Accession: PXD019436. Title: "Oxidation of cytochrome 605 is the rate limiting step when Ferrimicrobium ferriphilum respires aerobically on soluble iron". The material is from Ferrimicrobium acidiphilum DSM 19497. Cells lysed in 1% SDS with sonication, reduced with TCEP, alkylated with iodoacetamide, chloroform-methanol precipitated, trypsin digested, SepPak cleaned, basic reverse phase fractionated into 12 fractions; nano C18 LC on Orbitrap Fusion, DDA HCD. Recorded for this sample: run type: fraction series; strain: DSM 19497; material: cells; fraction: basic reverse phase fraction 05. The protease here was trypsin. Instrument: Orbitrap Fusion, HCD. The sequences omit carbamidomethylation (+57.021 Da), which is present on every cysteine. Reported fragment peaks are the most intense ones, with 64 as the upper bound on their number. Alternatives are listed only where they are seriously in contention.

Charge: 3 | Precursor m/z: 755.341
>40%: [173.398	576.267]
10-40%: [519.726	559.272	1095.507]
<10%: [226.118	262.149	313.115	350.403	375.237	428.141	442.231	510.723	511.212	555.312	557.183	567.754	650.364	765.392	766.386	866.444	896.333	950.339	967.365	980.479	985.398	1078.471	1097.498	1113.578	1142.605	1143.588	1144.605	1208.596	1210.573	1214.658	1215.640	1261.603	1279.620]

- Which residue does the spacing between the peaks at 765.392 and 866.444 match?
  Gap of 101.052 observed, consistent with residue mass 101.048 for threonine (T).

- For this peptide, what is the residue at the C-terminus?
  Arginine [R].

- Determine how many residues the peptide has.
  The peptide has 21 residues.

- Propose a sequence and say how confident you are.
  (-17.03)-QNSDEQGTAAAIDNTDFQLSR (99%)

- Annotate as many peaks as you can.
  1095.507 -> y9, 765.392 -> y6, 1078.471 -> y9-NH3, 980.479 -> y8, 896.333 -> b9-H2O, 650.364 -> y5, 866.444 -> y7, 1208.596 -> y10, 428.141 -> b4, 1279.620 -> y11, 985.398 -> b10, 557.183 -> b5, 1261.603 -> y11-H2O, 375.237 -> y3, 967.365 -> b10-H2O, 262.149 -> y2, 313.115 -> b3